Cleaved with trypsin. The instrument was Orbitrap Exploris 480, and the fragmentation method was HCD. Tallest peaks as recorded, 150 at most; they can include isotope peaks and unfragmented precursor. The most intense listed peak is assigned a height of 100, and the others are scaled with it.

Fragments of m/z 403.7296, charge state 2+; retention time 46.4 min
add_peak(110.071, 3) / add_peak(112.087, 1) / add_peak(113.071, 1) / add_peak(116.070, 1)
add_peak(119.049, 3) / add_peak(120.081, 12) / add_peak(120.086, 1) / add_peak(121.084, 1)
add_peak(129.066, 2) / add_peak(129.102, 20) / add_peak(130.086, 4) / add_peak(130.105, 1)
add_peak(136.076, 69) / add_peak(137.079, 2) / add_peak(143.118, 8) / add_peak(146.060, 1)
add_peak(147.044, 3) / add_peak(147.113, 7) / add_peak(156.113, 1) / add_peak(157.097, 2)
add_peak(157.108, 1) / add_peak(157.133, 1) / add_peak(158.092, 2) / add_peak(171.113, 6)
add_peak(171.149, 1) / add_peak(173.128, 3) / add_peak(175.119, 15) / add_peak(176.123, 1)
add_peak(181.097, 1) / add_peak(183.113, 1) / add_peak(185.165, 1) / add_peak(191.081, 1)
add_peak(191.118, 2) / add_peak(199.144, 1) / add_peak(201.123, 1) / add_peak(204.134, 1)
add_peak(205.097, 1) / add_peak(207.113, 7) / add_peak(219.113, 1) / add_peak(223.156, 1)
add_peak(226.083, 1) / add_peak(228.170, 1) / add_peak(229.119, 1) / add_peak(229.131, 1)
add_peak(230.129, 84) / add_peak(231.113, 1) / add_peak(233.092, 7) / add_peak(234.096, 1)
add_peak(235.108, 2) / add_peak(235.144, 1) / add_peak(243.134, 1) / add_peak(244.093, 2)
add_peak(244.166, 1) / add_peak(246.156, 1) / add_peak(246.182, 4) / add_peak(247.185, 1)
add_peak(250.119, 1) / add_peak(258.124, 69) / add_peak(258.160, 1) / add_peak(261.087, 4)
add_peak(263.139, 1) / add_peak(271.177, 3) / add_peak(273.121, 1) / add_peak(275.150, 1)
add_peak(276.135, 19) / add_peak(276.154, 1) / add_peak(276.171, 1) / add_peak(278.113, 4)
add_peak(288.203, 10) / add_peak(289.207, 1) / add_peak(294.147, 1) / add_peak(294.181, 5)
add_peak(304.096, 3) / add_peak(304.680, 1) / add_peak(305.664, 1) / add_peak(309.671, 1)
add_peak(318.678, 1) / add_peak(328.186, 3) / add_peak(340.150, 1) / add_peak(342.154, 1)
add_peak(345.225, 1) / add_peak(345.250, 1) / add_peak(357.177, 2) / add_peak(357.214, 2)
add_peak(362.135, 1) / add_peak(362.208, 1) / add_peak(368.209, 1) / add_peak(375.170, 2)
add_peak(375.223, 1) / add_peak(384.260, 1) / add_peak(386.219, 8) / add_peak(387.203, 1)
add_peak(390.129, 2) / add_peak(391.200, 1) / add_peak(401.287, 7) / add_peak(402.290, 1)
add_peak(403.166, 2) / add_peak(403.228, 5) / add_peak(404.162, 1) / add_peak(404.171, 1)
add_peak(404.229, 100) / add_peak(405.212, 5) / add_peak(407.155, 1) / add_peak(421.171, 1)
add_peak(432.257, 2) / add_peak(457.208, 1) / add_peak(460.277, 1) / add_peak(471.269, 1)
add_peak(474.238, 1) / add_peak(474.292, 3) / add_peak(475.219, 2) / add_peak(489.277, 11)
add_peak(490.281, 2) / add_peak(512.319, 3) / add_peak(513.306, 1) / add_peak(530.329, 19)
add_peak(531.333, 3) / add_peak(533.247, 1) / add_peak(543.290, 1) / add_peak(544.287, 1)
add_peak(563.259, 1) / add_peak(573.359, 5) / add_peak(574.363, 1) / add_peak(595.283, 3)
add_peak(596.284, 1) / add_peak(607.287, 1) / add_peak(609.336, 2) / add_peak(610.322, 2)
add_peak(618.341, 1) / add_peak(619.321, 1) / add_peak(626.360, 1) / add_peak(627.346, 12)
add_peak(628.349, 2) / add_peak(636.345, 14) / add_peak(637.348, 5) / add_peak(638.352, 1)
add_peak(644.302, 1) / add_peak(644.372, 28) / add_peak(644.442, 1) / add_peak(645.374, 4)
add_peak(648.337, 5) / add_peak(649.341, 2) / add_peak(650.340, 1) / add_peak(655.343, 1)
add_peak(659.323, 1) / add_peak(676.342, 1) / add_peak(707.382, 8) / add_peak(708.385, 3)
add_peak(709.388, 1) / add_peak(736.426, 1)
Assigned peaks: 175.119 is y1+ +R, 246.156 is y2+ +A, 345.225 is y3+ +V, 432.257 is y4+ +S, 489.277 is y5+ +G, 636.345 is y6+ +F, 318.678 is y6++, 707.382 is y7+ +A, 171.113 is b2+ +VA, 157.108 is y1-H2O+, 158.092 is y1-NH3+, 229.131 is y2-NH3+, 471.269 is y5-H2O+, 618.341 is y6-H2O+, 619.321 is y6-NH3+, 309.671 is y6-H2O++, 543.290 is b6-H2O+, 143.118 is a2+, 112.087 is imm R-NH3, 120.081 is imm F, 121.084 is imm F M+1, 176.123 is y1+ M+1, 490.281 is y5+ M+1, 637.348 is y6+ M+1, 638.352 is y6+ M+2, 708.385 is y7+ M+1, 709.388 is y7+ M+2
Proposed peptide: VAFGSVAR
Chance of being right: 90%
Molecular formula: C36H59N11O10
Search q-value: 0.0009
Measured neutral mass: 805.445 Da
Order taken from the database: none